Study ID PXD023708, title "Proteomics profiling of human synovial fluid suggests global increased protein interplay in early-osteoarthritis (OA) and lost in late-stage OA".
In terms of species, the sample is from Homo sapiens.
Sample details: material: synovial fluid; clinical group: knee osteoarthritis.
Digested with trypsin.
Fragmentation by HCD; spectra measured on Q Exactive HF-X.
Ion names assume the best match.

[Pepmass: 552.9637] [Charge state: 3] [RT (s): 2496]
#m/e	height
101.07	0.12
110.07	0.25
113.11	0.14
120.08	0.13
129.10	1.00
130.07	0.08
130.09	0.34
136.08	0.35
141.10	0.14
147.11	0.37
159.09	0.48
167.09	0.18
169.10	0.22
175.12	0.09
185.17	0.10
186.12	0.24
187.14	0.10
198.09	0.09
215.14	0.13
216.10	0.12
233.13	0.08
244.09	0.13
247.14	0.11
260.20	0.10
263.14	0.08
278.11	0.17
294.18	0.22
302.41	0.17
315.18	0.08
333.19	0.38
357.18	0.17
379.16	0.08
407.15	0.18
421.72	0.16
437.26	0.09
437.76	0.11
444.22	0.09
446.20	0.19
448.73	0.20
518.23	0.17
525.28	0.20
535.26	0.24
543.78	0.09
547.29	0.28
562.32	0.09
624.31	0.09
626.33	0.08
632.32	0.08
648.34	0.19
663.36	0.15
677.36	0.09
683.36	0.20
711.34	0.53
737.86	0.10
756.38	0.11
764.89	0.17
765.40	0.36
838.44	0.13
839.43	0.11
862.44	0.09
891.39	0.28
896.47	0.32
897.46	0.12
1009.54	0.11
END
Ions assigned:
m/z 147.11: y1 +K
m/z 333.19: y2 +W
m/z 624.31: y4 +YQ
m/z 711.34: y5 +S
m/z 896.47: y6 +K(cam)
m/z 448.73: y6++
m/z 1009.54: y7 +L
m/z 683.36: y10++ +NEL
m/z 764.89: y11++ +Y
m/z 535.26: b4
m/z 129.10: y1-H2O
m/z 130.09: y1-NH3
m/z 315.18: y2-H2O
m/z 444.22: y3-NH3
m/z 756.38: y11-NH3++
m/z 518.23: b4-NH3
m/z 547.29: prec-NH3+++
m/z 357.18: int. NEL
m/z 379.16: int. SYQ
m/z 407.15: int. YNE
m/z 101.07: imm Q
m/z 136.08: imm Y
m/z 159.09: imm W
Suggested sequence: KYNELLK(cam)SYQWK (probable, 90%)
Calculated mass: 1655.8671 Da; Precursor error: +1.3 ppm; Bonds covered: 9 of 11; Protein: Clusterin (CLU, P10909); Position in protein: 340-351; Precursor neutral mass: 1655.869 Da; Order not shown by the fragments: N3-E4, Y9-Q10